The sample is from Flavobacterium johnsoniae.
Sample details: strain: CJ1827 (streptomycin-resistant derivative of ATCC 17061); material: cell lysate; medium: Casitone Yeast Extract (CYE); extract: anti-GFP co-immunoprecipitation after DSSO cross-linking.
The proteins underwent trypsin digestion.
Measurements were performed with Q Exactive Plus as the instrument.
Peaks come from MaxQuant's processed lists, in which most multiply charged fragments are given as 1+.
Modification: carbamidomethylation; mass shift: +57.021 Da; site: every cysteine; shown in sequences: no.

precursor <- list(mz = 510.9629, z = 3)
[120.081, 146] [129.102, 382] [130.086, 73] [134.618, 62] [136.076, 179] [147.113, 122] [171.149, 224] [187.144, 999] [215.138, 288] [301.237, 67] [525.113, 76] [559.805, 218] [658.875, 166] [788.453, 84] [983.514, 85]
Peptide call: TIVVSDKAADILASK
Chance of being right: 90%
Elemental formula: C67H119N17O23; Calculated monoisotopic mass: 1529.8665 Da; Error: +0.3 ppm; Share of listed intensity explained: 76%; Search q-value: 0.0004; Stretches of unproven order: T1-I2, S5-K7, A8-S14
Fragment assignments: 147.113 y1 | 788.453 y8 | 559.805 y11 2+ | 658.875 y13 2+ | 215.138 b2 | 129.102 y1-H2O | 130.086 y1-NH3 | 983.514 b10-NH3 | 187.144 a2